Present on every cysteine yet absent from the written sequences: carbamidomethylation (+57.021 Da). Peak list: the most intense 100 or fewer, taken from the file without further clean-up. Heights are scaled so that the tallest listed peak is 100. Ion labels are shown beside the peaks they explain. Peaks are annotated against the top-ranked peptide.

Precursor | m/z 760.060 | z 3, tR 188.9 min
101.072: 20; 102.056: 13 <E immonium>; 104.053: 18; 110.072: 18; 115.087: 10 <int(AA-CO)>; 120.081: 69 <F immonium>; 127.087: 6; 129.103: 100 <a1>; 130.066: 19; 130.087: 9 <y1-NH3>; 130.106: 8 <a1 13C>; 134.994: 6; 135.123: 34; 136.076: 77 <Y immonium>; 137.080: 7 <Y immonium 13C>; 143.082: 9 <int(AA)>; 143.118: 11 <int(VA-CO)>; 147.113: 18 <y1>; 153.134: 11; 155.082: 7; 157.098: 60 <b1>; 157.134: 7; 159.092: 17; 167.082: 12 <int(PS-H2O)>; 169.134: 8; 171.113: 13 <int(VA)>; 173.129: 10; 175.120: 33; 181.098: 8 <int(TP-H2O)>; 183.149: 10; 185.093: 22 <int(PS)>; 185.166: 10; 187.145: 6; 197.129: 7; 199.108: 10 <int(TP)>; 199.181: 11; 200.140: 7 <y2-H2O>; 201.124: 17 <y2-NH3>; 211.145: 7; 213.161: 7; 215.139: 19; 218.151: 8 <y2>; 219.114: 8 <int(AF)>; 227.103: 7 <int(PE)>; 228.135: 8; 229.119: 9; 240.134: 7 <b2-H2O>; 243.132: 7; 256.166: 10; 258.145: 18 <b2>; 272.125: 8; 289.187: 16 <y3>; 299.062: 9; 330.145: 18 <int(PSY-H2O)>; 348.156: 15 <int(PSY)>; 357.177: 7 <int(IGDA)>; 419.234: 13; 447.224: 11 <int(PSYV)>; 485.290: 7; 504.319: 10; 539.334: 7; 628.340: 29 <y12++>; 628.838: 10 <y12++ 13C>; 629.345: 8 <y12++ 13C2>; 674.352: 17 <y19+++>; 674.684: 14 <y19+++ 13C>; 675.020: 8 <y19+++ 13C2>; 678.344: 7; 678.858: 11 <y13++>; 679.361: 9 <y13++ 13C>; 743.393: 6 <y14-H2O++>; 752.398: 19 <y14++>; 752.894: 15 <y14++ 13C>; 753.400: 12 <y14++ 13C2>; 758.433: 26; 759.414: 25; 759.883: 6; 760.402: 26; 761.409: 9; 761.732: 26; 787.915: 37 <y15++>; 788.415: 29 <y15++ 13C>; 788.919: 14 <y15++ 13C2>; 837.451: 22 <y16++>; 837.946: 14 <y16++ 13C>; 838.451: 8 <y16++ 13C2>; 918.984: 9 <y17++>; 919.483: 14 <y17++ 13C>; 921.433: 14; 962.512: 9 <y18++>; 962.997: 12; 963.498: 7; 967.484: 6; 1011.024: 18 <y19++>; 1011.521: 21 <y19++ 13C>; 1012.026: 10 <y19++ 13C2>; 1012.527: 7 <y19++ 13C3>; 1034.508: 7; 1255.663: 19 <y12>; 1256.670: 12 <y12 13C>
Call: (carb)-ITPSYVAFTPEGERLIGDAAK
Confidence: 99%
Next best: none close
Modified residues: carbamylation on the N-terminus
Calculated monoisotopic mass: 2277.1641 Da
Protein: Endoplasmic reticulum chaperone BiP (HSPA5, P11021)
Protein positions: 61-81
Protein's organism: Homo sapiens

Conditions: The biological material was derived from Homo sapiens. The protein sample was treated with trypsin for digestion. Fragmented by HCD.